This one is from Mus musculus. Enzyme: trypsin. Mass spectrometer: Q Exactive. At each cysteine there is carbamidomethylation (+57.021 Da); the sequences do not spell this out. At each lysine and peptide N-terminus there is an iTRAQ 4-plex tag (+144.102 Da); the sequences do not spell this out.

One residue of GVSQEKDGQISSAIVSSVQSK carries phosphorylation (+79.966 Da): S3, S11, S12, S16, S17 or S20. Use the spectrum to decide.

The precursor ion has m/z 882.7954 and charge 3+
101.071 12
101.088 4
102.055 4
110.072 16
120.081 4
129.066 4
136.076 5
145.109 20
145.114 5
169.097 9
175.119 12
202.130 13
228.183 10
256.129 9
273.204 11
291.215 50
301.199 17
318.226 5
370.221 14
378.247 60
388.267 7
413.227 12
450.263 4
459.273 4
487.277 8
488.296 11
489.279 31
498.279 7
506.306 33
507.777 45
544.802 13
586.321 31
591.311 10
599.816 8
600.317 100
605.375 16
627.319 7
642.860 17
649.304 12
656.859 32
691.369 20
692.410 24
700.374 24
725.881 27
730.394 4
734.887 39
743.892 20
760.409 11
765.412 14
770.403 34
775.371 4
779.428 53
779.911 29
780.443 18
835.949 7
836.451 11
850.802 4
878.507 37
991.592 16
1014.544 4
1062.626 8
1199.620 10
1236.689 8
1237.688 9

Result: site S3, GVS(ph)QEKDGQISSAIVSSVQSK. S3, not S11, is consistent with b9++ at 649.304 and y11+ at 1236.689. Evidence: b9++ at 649.304 and y11+ at 1236.689. Fits S3. Does not fit S12. Agreement with y6+ at 779.428, y7+ at 878.507 and y8+ at 991.592 is found for S3 but not for S16.

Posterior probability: 99%
Peak labels:
imm(Q)	101.071
imm(E)	102.055
tag ion	145.109
b1+	202.130
a2+	273.204
y1+	291.215
b2+	301.199
b3-H3PO4+	370.221
y2+	378.247
b6-H3PO4++	450.263
y3-H2O+	488.296
y3-NH3+	489.279
b4-H3PO4+	498.279
y3+	506.306
b7-H3PO4++	507.777
b9-H3PO4++	600.317
y4+	605.375
b5-H3PO4+	627.319
b9++	649.304
b10-H3PO4++	656.859
y5+	692.410
b11-H3PO4++	700.374
b12-H3PO4++	743.892
y6+	779.428
b14-H3PO4++	835.949
b14-H3PO4++ 13C	836.451
y7+	878.507
y8+	991.592
b7-H3PO4+	1014.544
y9+	1062.626
b9-H3PO4+	1199.620
y11+	1236.689
y11+ 13C	1237.688